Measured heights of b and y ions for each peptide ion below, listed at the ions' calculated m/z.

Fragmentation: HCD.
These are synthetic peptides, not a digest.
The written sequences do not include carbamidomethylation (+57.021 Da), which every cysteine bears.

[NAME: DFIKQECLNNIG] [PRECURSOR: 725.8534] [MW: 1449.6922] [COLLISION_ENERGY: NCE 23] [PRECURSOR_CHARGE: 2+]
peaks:
mz: 189.123; h: 12; ann: y2
mz: 263.103; h: 19; ann: b2
mz: 303.166; h: 5; ann: y3
mz: 376.187; h: 11; ann: b3
mz: 417.209; h: 6; ann: y4
mz: 461.210; h: 2; ann: b7^2+
mz: 504.282; h: 2; ann: b4
mz: 517.752; h: 2; ann: b8^2+
mz: 530.293; h: 2; ann: y5
mz: 574.774; h: 14; ann: b9^2+
mz: 594.806; h: 1; ann: y10^2+
mz: 631.795; h: 99; ann: b10^2+
mz: 688.337; h: 100; ann: b11^2+
mz: 690.324; h: 4; ann: y6
mz: 761.383; h: 14; ann: b6
mz: 921.413; h: 8; ann: b7
mz: 947.425; h: 3; ann: y8
mz: 1034.498; h: 13; ann: b8
mz: 1075.520; h: 7; ann: y9
mz: 1148.541; h: 9; ann: b9
mz: 1188.604; h: 2; ann: y10
mz: 1262.583; h: 18; ann: b10

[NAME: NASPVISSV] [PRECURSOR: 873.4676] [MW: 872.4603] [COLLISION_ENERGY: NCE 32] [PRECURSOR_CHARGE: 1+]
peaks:
mz: 186.087; h: 82; ann: b2
mz: 205.118; h: 23; ann: y2
mz: 273.119; h: 56; ann: b3
mz: 292.150; h: 10; ann: y3
mz: 370.172; h: 43; ann: b4
mz: 405.234; h: 26; ann: y4
mz: 469.241; h: 77; ann: b5
mz: 504.303; h: 2; ann: y5
mz: 582.325; h: 33; ann: b6
mz: 601.356; h: 100; ann: y6
mz: 669.357; h: 11; ann: b7
mz: 688.388; h: 12; ann: y7
mz: 756.389; h: 4; ann: b8

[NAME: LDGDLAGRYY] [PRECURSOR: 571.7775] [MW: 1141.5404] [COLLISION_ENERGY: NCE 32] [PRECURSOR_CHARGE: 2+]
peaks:
mz: 182.081; h: 6; ann: y1
mz: 229.118; h: 38; ann: b2
mz: 286.140; h: 13; ann: b3
mz: 345.145; h: 6; ann: y2
mz: 401.167; h: 25; ann: b4
mz: 501.246; h: 3; ann: y3
mz: 514.251; h: 2; ann: b5
mz: 558.267; h: 58; ann: y4
mz: 629.304; h: 100; ann: y5
mz: 742.388; h: 64; ann: y6
mz: 798.410; h: 4; ann: b8
mz: 857.415; h: 13; ann: y7
mz: 914.437; h: 83; ann: y8
mz: 961.474; h: 1; ann: b9
mz: 1029.464; h: 62; ann: y9

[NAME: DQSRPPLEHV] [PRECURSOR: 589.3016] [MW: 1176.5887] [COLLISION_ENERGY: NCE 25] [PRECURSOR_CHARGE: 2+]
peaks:
mz: 255.145; h: 43; ann: y2
mz: 487.226; h: 14; ann: b4
mz: 530.762; h: 100; ann: b9^2+
mz: 531.788; h: 29; ann: y9^2+
mz: 691.377; h: 14; ann: y6
mz: 923.458; h: 57; ann: b8

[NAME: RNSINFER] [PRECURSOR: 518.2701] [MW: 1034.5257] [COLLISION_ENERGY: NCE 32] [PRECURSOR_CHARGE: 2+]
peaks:
mz: 175.119; h: 100; ann: y1
mz: 271.151; h: 3; ann: b2
mz: 293.159; h: 2; ann: b5^2+
mz: 304.162; h: 2; ann: y2
mz: 358.183; h: 6; ann: b3
mz: 471.267; h: 9; ann: b4
mz: 565.273; h: 6; ann: y4
mz: 585.310; h: 22; ann: b5
mz: 678.357; h: 6; ann: y5
mz: 732.379; h: 18; ann: b6
mz: 765.389; h: 13; ann: y6
mz: 861.421; h: 49; ann: b7
mz: 879.432; h: 27; ann: y7

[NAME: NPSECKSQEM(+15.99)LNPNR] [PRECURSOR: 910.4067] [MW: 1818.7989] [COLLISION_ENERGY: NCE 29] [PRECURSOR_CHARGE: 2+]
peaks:
mz: 175.119; h: 7; ann: y1
mz: 212.103; h: 21; ann: b2
mz: 386.215; h: 59; ann: y3
mz: 428.178; h: 8; ann: b4
mz: 500.258; h: 23; ann: y4
mz: 588.208; h: 8; ann: b5
mz: 613.342; h: 6; ann: y5
mz: 696.822; h: 32; ann: y11^2+
mz: 716.303; h: 9; ann: b6
mz: 760.377; h: 7; ann: y6
mz: 761.343; h: 8; ann: y12^2+
mz: 804.859; h: 56; ann: y13^2+
mz: 853.385; h: 100; ann: y14^2+
mz: 889.420; h: 9; ann: y7
mz: 1017.478; h: 7; ann: y8
mz: 1104.510; h: 45; ann: y9
mz: 1232.605; h: 8; ann: y10
mz: 1320.556; h: 9; ann: b11
mz: 1392.636; h: 26; ann: y11
mz: 1434.599; h: 7; ann: b12
mz: 1608.710; h: 10; ann: y13

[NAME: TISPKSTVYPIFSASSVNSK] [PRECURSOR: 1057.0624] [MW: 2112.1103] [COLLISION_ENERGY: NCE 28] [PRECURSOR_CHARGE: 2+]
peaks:
mz: 215.139; h: 4; ann: b2
mz: 234.145; h: 3; ann: y2
mz: 348.188; h: 13; ann: y3
mz: 447.256; h: 4; ann: y4
mz: 527.319; h: 3; ann: b5
mz: 534.288; h: 7; ann: y5
mz: 614.351; h: 10; ann: b6
mz: 621.320; h: 12; ann: y6
mz: 692.357; h: 6; ann: y7
mz: 715.398; h: 3; ann: b7
mz: 779.389; h: 14; ann: y8
mz: 814.467; h: 23; ann: b8
mz: 857.954; h: 3; ann: y16^2+
mz: 906.481; h: 100; ann: y17^2+
mz: 926.458; h: 14; ann: y9
mz: 940.494; h: 3; ann: b18^2+
mz: 949.997; h: 64; ann: y18^2+
mz: 977.530; h: 29; ann: b9
mz: 984.010; h: 3; ann: b19^2+
mz: 1039.542; h: 17; ann: y10
mz: 1136.595; h: 70; ann: y11
mz: 1187.667; h: 4; ann: b11
mz: 1299.658; h: 45; ann: y12
mz: 1334.735; h: 3; ann: b12
mz: 1398.726; h: 10; ann: y13
mz: 1499.774; h: 7; ann: y14
mz: 1586.806; h: 9; ann: y15

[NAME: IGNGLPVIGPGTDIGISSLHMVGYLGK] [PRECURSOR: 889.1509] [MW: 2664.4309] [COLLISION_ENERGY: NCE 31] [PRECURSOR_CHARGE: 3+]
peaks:
mz: 147.113; h: 8; ann: y1
mz: 171.113; h: 12; ann: b2
mz: 204.134; h: 38; ann: y2
mz: 285.156; h: 26; ann: b3
mz: 317.218; h: 32; ann: y3
mz: 342.177; h: 98; ann: b4
mz: 452.739; h: 5; ann: y8^2+
mz: 455.261; h: 32; ann: b5
mz: 537.303; h: 67; ann: y5
mz: 596.313; h: 9; ann: y11^2+
mz: 636.372; h: 33; ann: y6
mz: 651.382; h: 12; ann: b7
mz: 764.466; h: 4; ann: b8
mz: 767.412; h: 34; ann: y7
mz: 795.421; h: 5; ann: y15^2+
mz: 845.945; h: 4; ann: y16^2+
mz: 874.456; h: 4; ann: y17^2+
mz: 904.471; h: 38; ann: y8
mz: 922.982; h: 71; ann: y18^2+
mz: 951.493; h: 100; ann: y19^2+
mz: 1008.035; h: 51; ann: y20^2+
mz: 1017.555; h: 12; ann: y9
mz: 1057.569; h: 7; ann: y21^2+
mz: 1104.587; h: 18; ann: y10
mz: 1106.096; h: 91; ann: y22^2+
mz: 1191.637; h: 57; ann: b13
mz: 1304.721; h: 14; ann: b14
mz: 1361.725; h: 64; ann: y13
mz: 1474.809; h: 25; ann: y14
mz: 1589.836; h: 14; ann: y15
mz: 1690.883; h: 6; ann: y16
mz: 1747.905; h: 5; ann: y17
mz: 1844.958; h: 14; ann: y18
mz: 1901.979; h: 17; ann: y19

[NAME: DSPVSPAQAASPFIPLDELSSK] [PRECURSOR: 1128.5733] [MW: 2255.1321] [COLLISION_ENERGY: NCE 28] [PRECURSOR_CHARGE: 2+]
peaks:
mz: 147.113; h: 2; ann: y1
mz: 234.145; h: 4; ann: y2
mz: 321.177; h: 6; ann: y3
mz: 399.187; h: 8; ann: b4
mz: 434.261; h: 4; ann: y4
mz: 486.219; h: 14; ann: b5
mz: 563.304; h: 4; ann: y5
mz: 654.309; h: 4; ann: b7
mz: 678.330; h: 4; ann: y6
mz: 782.368; h: 12; ann: b8
mz: 791.415; h: 4; ann: y7
mz: 853.405; h: 16; ann: b9
mz: 885.967; h: 51; ann: y17^2+
mz: 888.467; h: 100; ann: y8
mz: 924.442; h: 14; ann: b10
mz: 929.483; h: 33; ann: y18^2+
mz: 1001.551; h: 6; ann: y9
mz: 1011.474; h: 20; ann: b11
mz: 1027.544; h: 61; ann: y20^2+
mz: 1071.060; h: 8; ann: y21^2+
mz: 1245.672; h: 49; ann: y11
mz: 1332.705; h: 22; ann: y12
mz: 1368.679; h: 10; ann: b14
mz: 1403.742; h: 18; ann: y13
mz: 1474.779; h: 8; ann: y14